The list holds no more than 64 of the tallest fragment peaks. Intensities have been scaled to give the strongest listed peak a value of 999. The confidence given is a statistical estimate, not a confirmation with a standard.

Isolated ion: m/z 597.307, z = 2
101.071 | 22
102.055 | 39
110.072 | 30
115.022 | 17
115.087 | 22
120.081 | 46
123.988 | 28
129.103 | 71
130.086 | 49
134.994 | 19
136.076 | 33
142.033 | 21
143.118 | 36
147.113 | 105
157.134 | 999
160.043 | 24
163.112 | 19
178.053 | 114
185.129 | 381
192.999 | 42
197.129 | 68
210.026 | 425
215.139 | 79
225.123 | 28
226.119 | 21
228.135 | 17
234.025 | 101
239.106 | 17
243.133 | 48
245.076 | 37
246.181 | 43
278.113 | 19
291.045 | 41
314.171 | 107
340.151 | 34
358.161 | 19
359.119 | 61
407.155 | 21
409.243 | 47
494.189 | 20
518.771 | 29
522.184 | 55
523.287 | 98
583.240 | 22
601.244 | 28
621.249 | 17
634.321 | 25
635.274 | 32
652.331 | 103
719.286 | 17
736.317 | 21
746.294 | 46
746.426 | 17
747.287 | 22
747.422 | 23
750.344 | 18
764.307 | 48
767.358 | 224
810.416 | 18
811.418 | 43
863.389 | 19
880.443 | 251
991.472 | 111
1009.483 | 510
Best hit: ALELDENYVK
Probability: 70%
Close rivals: AIELDENYVK (30%)
The I/L forms fit the peaks equally well.
Peak assignments (top candidate): imm. E at 102.055, y1-H2O at 129.103, y1-NH3 at 130.086, imm. Y at 136.076, y1 at 147.113, a2 at 157.134, b2 at 185.129, internal LE-CO at 215.139, internal LE-H2O at 225.123, internal LE at 243.133, internal DE at 245.076, y2 at 246.181, internal NY at 278.113, b3 at 314.171, internal ELD-H2O at 340.151, internal ELD at 358.161, internal DEN at 359.119, internal ENY at 407.155, y3 at 409.243, internal DENY at 522.184, y4 at 523.287, y5-H2O at 634.321, y5 at 652.331, y6 at 767.358, y7 at 880.443, y8-H2O at 991.472, y8 at 1009.483

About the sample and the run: Proteins were subjected to digestion with trypsin. Setup: Q Exactive, HCD.